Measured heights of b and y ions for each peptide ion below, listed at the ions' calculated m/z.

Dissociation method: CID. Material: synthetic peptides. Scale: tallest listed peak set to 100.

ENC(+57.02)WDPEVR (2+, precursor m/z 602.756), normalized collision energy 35
175.119:3 y1
244.093:2 b2
250.645:1 y4^2
274.187:6 y2
308.158:1 y5^2
401.198:1 y6^2
403.230:3 y3
404.123:5 b3
481.213:25 y7^2
500.283:100 y4
538.235:3 y8^2
590.203:4 b4
615.310:45 y5
705.230:12 b5
801.389:26 y6
802.282:12 b6
931.325:1 b7
961.420:9 y7
1030.393:2 b8
1075.463:1 y8

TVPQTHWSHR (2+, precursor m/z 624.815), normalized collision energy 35
175.119:1 y1
201.123:1 b2
298.176:1 b3
312.178:1 y2
332.674:1 b6^2
399.210:2 y3
412.202:1 y6^2
425.714:1 b7^2
426.235:1 b4
469.230:1 b8^2
476.231:1 y7^2
524.757:100 y8^2
527.282:1 b5
574.291:1 y9^2
585.289:3 y4
664.341:1 b6
722.348:2 y5
823.396:2 y6
850.421:1 b7
937.453:1 b8
951.454:1 y7
1048.507:6 y8
1074.512:1 b9

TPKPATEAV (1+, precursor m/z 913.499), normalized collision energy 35
318.166:1 y3
327.203:3 b3
419.214:2 y4
424.255:1 b4
490.251:2 y5
495.293:6 b5
587.304:69 y6
596.340:8 b6
715.398:100 y7
725.383:38 b7
796.420:42 b8
812.451:5 y8

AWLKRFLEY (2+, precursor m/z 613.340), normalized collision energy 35
182.081:4 y1
250.155:1 b4^2
258.124:90 b2
311.124:4 y2
328.206:1 b5^2
364.192:1 y5^2
371.208:18 b3
424.208:1 y3
428.240:7 y6^2
458.282:15 b7^2
484.782:91 y7^2
522.803:100 b8^2
571.276:2 y4
577.821:41 y8^2
655.404:19 b5
727.377:59 y5
802.472:16 b6
855.472:91 y6
915.556:64 b7
968.556:99 y7
1044.599:14 b8
1154.636:1 y8

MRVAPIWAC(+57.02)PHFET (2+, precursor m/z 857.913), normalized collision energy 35
288.149:3 b2
387.217:4 b3
396.177:7 y3
431.182:3 y7^2
458.254:10 b4
463.257:4 b8^2
524.221:4 y8^2
533.235:6 y4
543.273:6 b9^2
555.307:7 b5
629.290:8 y10^2
630.288:24 y5
660.329:32 b11^2
668.391:17 b6
714.342:5 y12^2
733.863:29 b12^2
790.319:17 y6
792.393:19 y13^2
798.384:100 b13^2
925.508:16 b8
1047.435:9 y8
1085.538:38 b9
1160.519:2 y9
1182.591:6 b10
1257.572:10 y10
1319.650:8 b11
1328.609:6 y11
1427.678:2 y12
1466.718:1 b12
1595.761:1 b13

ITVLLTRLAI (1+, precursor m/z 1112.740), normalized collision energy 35
314.207:1 b3
316.223:1 y3
427.292:4 b4
472.324:2 y4
540.376:2 b5
573.372:3 y5
641.423:2 b6
686.456:3 y6
797.524:35 b7
799.540:3 y7
898.608:3 y8
910.608:11 b8
981.646:26 b9
999.656:100 y9

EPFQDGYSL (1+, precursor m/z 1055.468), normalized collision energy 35
374.171:20 b3
382.197:1 y3
439.219:1 y4
502.230:8 b4
554.246:12 y5
617.257:11 b5
674.278:7 b6
682.304:33 y6
829.373:31 y7
837.341:100 b7
924.373:43 b8
926.425:5 y8

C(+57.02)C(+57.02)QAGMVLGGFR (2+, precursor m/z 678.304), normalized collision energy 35
321.069:2 b2
322.187:28 y2
379.209:1 y3
449.127:1 b3
518.274:5 y10^2
549.314:6 y5
598.289:1 y11^2
648.383:20 y6
708.226:7 b6
779.423:4 y7
807.295:3 b7
836.445:6 y8
907.482:1 y9
920.379:8 b8
977.400:3 b9
1034.422:100 b10
1035.540:38 y10
1181.490:9 b11

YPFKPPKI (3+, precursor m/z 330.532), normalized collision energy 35
132.102:1 y1
179.128:1 y3^2
227.655:10 y4^2
260.197:1 y2
261.123:6 b2
268.647:5 b4^2
291.702:4 y5^2
317.173:3 b5^2
357.250:7 y3
365.237:17 y6^2
365.700:5 b6^2
408.192:2 b3
413.763:100 y7^2
429.747:4 b7^2
454.302:12 y4
536.287:3 b4
582.397:2 y5
729.466:1 y6
730.392:1 b6

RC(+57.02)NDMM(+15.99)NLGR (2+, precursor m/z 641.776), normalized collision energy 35
232.140:2 y2
303.655:1 y5^2
317.139:1 b2
339.128:2 b5^2
345.224:1 y3
369.175:3 y6^2
412.646:4 b6^2
431.182:3 b3
459.267:3 y4
469.668:5 b7^2
526.210:5 b8^2
546.209:100 b4
554.720:1 b9^2
606.303:10 y5
677.249:16 b5
737.343:55 y6
824.285:3 b6
852.370:1 y7
938.328:3 b7
966.413:4 y8
1051.412:4 b8
1108.433:7 b9
1126.444:4 y9